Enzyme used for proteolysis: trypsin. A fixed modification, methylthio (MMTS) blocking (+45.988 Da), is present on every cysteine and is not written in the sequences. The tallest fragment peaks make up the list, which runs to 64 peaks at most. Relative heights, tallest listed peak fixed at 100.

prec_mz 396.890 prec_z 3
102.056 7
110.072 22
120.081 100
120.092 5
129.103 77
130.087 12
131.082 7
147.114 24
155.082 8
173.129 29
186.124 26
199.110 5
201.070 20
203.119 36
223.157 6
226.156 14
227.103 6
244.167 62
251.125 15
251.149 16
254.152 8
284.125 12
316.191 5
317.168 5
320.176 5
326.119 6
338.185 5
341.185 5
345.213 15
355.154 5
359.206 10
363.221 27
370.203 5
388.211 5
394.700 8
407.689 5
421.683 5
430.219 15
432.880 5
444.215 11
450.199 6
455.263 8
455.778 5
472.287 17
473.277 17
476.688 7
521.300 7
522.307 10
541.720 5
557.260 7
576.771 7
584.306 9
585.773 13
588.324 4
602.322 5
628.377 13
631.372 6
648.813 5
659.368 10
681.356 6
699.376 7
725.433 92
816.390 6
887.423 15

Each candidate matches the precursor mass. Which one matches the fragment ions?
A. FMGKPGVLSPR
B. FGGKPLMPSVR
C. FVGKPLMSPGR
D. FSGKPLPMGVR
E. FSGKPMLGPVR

A. A count of matched b and y ions gives 7 for A, 1 for B, 1 for C, 1 for D and 2 for E.

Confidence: high
Identified fragments:
359.206 y(3)
472.287 y(4)
628.377 y(6)
725.433 y(7)
363.221 y(7)++
455.778 y(9)++
521.300 y(10)++
455.263 y(4)-NH3
699.376 b(7)-H2O
251.125 a(2)
254.152 int. PGV
120.081 imm(F)